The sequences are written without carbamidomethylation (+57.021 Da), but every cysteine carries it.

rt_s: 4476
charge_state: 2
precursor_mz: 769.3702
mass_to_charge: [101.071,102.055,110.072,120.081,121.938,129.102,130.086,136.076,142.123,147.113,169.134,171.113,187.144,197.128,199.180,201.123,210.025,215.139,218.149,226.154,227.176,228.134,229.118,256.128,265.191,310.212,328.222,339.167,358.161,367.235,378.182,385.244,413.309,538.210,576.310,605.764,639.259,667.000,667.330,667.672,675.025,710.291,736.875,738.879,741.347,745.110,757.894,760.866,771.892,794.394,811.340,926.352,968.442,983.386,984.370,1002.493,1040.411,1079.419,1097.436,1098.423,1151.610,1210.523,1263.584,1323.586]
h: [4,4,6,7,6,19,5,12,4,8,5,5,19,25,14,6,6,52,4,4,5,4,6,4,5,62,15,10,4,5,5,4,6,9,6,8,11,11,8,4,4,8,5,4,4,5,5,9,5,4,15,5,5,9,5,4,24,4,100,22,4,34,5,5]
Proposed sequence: ITIIGGGDTATCCAK
Confidence in the match: 0.99
Modified residues: only the fixed ones | Monoisotopic mass: 1536.7276 Da | Matched intensity: 70% | Cleavages seen: 12 of 14 | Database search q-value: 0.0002 | Species: Homo sapiens | Peptide ends: one end was not made by the enzyme | Stretches of unproven order: I1-T2, G7-D8
Identified fragments: y1 (147.11) | y2 (218.15) | y3 (378.18) | y4 (538.21) | y5 (639.26) | y6 (710.29) | y7 (811.34) | y9 (983.39) | y10 (1040.41) | y11 (1097.44) | y12 (1210.52) | y12^2+ (605.76) | y13 (1323.59) | b2 (215.14) | b3 (328.22) | y1-18 (129.10) | y1-17 (130.09) | y2-17 (201.12) | y11-18 (1079.42) | b2-18 (197.13) | b3-18 (310.21) | a2 (187.14) | p-17^2+ (760.87) | int(IG) (171.11) | int(II-28) (199.18) | int(II) (227.18) | int(IGG) (228.13) | int(TIIG) (385.24)

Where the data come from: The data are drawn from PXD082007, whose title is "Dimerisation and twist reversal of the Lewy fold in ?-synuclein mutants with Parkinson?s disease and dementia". Taxon: Homo sapiens. Conditions of this sample: material: brain; extract: sarkosyl-insoluble fraction; method: label-free LC-MS/MS, Q Exactive Plus. Protease: trypsin. Ion dissociation was performed by HCD.